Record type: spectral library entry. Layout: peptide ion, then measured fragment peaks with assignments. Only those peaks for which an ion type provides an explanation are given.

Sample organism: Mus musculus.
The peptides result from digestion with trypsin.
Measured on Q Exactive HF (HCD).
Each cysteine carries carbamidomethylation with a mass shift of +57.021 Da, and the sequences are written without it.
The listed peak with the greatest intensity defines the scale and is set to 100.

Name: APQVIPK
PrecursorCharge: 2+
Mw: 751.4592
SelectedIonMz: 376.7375
peaks:
  - [129.103, 95, "y1-H2O"]
  - [130.087, 37, "y1-NH3"]
  - [141.102, 27, "a2"]
  - [147.113, 56, "y1"]
  - [169.097, 15, "b2"]
  - [226.155, 24, "y2-H2O"]
  - [244.166, 100, "y2"]
  - [325.187, 56, "int(PQV)"]
  - [341.218, 22, "y6++"]
  - [357.250, 11, "y3"]
  - [368.230, 6, "a4"]
  - [396.224, 5, "b4"]
  - [438.271, 22, "int(PQVI)"]
  - [456.318, 9, "y4"]
  - [567.350, 9, "y5-NH3"]
  - [584.377, 12, "y5"]
  - [681.429, 5, "y6"]
Confidence in the match: 99%

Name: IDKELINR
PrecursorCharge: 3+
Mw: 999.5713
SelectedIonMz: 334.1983
peaks:
  - [112.087, 6, "R-NH3 immonium"]
  - [158.093, 17, "y1-NH3"]
  - [175.119, 62, "y1"]
  - [201.124, 7, "a2"]
  - [215.139, 11, "int(EL-CO)"]
  - [228.135, 7, "int(IN)"]
  - [229.119, 5, "b2"]
  - [240.135, 16, "int(KE-H2O)"]
  - [243.134, 11, "int(EL)"]
  - [244.129, 20, "int(DK)"]
  - [258.145, 7, "int(KE)"]
  - [272.136, 52, "y2-NH3"]
  - [289.162, 56, "y2"]
  - [355.162, 14, "int(DKE-H2O)"]
  - [371.229, 4, "int(KEL)"]
  - [373.172, 20, "int(DKE)"]
  - [385.220, 9, "y3-NH3"]
  - [402.247, 54, "y3"]
  - [458.262, 9, "a4"]
  - [468.246, 4, "b4-H2O"]
  - [486.257, 13, "b4"]
  - [498.305, 6, "y4-NH3"]
  - [515.331, 86, "y4"]
  - [626.363, 21, "y5-H2O"]
  - [644.374, 100, "y5"]
Confidence in the match: 99%

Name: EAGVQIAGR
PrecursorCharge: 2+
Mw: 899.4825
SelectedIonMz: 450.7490
peaks:
  - [112.087, 4, "R-NH3 immonium"]
  - [129.066, 15, "int(AG)"]
  - [129.103, 77, "int(GV-CO)"]
  - [157.098, 8, "int(GV)"]
  - [158.093, 19, "y1-NH3"]
  - [173.092, 33, "a2"]
  - [175.119, 34, "y1"]
  - [183.077, 44, "b2-H2O"]
  - [201.087, 8, "b2"]
  - [214.155, 10, "int(QI-CO)"]
  - [215.114, 12, "y2-NH3"]
  - [228.135, 10, "int(VQ)"]
  - [230.114, 3, "a3"]
  - [232.141, 23, "y2"]
  - [240.098, 3, "b3-H2O"]
  - [242.150, 5, "int(QI)"]
  - [258.109, 11, "b3"]
  - [285.156, 12, "int(GVQ)"]
  - [286.151, 16, "y3-NH3"]
  - [303.178, 66, "y3"]
  - [313.188, 3, "int(QIA)"]
  - [339.167, 16, "b4-H2O"]
  - [356.193, 4, "int(AGVQ)"]
  - [399.235, 5, "y4-NH3"]
  - [416.262, 76, "y4"]
  - [527.294, 44, "y5-NH3"]
  - [544.321, 100, "y5"]
  - [643.390, 9, "y6"]
  - [700.412, 43, "y7"]
  - [771.449, 4, "y8"]
Confidence in the match: 99%